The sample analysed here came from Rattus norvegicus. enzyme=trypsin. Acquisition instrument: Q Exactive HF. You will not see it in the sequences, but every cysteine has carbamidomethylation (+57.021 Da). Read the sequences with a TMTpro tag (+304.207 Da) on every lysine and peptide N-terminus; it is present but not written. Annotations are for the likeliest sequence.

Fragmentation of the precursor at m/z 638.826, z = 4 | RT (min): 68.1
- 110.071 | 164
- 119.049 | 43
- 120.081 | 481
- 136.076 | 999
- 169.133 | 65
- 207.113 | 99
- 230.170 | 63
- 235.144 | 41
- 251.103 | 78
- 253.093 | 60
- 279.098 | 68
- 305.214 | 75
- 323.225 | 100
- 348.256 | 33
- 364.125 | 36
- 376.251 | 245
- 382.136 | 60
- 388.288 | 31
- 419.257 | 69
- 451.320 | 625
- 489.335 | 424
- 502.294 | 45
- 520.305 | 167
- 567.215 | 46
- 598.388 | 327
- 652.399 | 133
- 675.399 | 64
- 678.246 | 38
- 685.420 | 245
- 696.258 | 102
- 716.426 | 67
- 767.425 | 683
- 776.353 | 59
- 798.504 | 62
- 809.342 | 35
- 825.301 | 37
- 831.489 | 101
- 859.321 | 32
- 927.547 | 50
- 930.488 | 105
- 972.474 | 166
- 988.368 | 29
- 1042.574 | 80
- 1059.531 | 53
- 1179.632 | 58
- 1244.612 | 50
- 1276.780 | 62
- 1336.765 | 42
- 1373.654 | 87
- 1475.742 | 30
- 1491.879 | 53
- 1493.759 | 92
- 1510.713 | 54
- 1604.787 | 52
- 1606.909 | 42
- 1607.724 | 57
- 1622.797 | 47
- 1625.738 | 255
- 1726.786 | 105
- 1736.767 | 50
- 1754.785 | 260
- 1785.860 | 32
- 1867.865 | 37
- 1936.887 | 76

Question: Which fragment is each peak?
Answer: 451.320 (y1); 598.388 (y2); 685.420 (y3); 798.504 (y4); 927.547 (y5); 1042.574 (y6); 1179.632 (y7); 1493.759 (y10); 1622.797 (y11); 1785.860 (y12); 376.251 (b1); 489.335 (b2); 652.399 (b3); 767.425 (b4); 930.488 (b5); 1059.531 (b6); 1244.612 (b8); 1373.654 (b9); 1510.713 (b10); 1625.738 (b11); 1754.785 (b12); 1867.865 (b13); 1475.742 (y10-H2O); 1604.787 (y11-H2O); 1607.724 (b11-H2O); 1736.767 (b12-H2O); 1936.887 (b14-H2O); 348.256 (a1); 1726.786 (a12); 251.103 (internal YD-CO); 253.093 (internal HD); 279.098 (internal YD); 364.125 (internal EHD-H2O); 382.136 (internal EHD); 110.071 (Imm-H); 120.081 (Imm-F); 136.076 (Imm-Y); 305.214 (tag ion)

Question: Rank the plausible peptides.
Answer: ALYDYEGQEHDELSFK (very strong)
Likely also present: ELQVGIPVTDEAGQR [z=3] - 675.399 (b3); 776.353 (y7); 831.489 (b5); 972.474 (y9)